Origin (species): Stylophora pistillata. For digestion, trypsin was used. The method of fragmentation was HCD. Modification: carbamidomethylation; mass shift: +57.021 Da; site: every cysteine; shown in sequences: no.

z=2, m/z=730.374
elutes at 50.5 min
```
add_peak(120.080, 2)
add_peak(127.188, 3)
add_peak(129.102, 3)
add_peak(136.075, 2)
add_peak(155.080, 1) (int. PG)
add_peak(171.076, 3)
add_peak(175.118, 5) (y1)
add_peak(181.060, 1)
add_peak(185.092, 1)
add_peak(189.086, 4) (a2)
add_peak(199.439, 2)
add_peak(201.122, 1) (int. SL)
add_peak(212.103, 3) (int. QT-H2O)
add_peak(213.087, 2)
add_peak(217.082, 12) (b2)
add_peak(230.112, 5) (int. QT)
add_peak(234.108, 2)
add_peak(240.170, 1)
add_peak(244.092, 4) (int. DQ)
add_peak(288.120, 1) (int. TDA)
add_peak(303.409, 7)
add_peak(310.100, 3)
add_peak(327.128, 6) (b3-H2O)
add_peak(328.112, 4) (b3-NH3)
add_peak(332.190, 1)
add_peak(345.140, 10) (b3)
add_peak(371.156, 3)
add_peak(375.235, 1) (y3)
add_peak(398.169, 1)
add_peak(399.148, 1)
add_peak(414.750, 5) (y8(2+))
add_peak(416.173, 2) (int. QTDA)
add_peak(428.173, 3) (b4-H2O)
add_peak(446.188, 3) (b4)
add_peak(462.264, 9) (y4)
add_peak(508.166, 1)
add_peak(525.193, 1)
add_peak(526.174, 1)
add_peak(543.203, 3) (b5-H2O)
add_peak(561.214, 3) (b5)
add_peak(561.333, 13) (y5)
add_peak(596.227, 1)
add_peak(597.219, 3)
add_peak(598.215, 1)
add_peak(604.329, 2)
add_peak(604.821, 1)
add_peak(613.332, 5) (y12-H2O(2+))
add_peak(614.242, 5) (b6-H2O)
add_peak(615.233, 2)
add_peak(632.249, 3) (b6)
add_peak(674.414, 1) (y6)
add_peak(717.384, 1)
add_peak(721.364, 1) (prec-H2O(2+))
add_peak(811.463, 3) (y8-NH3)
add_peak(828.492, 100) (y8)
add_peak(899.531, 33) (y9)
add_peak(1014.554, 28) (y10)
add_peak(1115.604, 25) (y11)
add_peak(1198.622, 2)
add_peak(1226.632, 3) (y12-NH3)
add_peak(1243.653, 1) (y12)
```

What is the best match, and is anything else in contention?
#1 TDQTDAPGIVSSLR	99%

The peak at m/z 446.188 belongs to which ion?
m/z 446.188 is assigned as b4, that is, the first 4 residues (TDQT), charge 1+.

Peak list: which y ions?
y1, y3, y4, y5, y6, y8, y9, y10, y11 and y12.

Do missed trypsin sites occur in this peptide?
No missed sites.

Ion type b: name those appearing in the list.
b2, b3, b4, b5 and b6.